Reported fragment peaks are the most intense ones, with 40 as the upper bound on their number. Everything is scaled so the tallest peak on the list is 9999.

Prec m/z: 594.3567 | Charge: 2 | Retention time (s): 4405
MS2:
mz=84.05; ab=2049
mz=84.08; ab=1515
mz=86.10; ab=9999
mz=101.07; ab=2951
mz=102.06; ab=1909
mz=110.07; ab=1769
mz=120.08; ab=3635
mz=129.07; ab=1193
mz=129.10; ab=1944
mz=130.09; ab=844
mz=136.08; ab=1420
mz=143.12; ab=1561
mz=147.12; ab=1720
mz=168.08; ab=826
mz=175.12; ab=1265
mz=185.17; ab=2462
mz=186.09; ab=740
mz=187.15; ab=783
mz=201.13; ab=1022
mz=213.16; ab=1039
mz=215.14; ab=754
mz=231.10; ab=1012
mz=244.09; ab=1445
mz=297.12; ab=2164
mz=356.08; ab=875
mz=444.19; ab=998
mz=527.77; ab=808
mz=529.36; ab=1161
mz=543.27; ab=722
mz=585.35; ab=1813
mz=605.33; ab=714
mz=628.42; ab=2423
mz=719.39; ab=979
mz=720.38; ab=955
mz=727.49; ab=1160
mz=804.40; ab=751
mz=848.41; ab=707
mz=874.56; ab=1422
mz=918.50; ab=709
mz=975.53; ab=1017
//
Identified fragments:
175.12: y1
529.36: y5
628.42: y6
727.49: y7
874.56: y8
186.09: b2
168.08: b2-H2O
297.12: b3-NH3
444.19: b4-NH3
543.27: b5-NH3
101.07: a1
585.35: p-H2O++
129.07: int(AG)
185.17: int(VL-CO)
213.16: int(VL)
84.05: Imm-Q-NH3
86.10: Imm-L/I
120.08: Imm-F
Sequence: QGQFVVLAGLR, very high, 99%
Modifications: none | Monoisotopic mass: 1186.6822 Da | Intensity explained: 60% | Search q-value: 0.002 | From protein: Eukaryotic translation initiation factor 3 subunit B (EIF3B, P55884) | Residues: 619-629 | Species: Homo sapiens | Neutral mass: 1186.699 Da | Termini: one end was not made by the enzyme

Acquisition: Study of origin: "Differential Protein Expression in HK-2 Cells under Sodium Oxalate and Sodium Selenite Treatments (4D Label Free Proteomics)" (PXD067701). The specimen is from Homo sapiens. Sample conditions: strain: HK-2; material: cells; treatment: sodium oxalate. The peptides come from proteins digested with trypsin. MS2 spectra: HCD, acquired on Q Exactive.